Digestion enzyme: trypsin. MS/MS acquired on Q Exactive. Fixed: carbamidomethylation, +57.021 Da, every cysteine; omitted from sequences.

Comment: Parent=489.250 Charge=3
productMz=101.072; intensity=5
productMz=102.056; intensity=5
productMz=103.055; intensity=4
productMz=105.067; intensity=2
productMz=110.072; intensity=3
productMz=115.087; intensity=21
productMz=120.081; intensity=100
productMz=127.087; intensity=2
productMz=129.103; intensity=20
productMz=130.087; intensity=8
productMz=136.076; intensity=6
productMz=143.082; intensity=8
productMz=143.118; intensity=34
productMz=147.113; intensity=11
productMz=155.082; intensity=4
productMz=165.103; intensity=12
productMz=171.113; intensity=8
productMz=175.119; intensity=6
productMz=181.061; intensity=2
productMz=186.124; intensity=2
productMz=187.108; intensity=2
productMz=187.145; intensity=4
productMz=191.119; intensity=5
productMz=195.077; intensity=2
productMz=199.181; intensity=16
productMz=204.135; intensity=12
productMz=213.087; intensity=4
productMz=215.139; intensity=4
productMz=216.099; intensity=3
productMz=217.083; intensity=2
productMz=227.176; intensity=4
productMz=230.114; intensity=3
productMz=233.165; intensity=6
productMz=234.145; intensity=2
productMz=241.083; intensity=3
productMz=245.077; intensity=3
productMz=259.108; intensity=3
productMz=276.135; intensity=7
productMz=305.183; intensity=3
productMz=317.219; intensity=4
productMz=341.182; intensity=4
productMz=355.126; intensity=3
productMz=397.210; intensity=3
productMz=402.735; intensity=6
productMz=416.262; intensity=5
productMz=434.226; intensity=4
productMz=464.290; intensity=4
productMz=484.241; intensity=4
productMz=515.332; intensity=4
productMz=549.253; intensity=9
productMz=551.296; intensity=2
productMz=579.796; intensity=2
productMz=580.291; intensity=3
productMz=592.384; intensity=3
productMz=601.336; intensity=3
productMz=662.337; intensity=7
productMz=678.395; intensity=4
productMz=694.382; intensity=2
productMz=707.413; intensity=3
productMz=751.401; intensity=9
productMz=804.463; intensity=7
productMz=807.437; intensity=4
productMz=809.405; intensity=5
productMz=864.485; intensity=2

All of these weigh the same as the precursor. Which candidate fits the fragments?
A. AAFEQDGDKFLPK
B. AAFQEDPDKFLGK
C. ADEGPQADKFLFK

Pick B, AAFQEDPDKFLGK. The matched b and y ions number 5 for A, 10 for B and 2 for C.

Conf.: 99%
What each peak is: 101.072 is Q immonium, 102.056 is E immonium, 115.087 is a(2), 120.081 is F immonium, 129.103 is y(1)-H2O, 130.087 is y(1)-NH3, 143.082 is b(2), 143.118 is int. LG-CO, 147.113 is y(1), 171.113 is int. LG, 186.124 is y(2)-H2O, 187.108 is y(2)-NH3, 204.135 is y(2), 213.087 is int. DP, 217.083 is int. ED-CO, 245.077 is int. ED, 276.135 is int. FQ, 317.219 is y(3), 341.182 is int. PDK, 402.735 is y(7)²⁺, 464.290 is y(4), 579.796 is y(10)-H2O²⁺, 580.291 is y(10)-NH3²⁺, 592.384 is y(5), 601.336 is int. PDKFL, 662.337 is y(11)²⁺, 707.413 is y(6), 804.463 is y(7)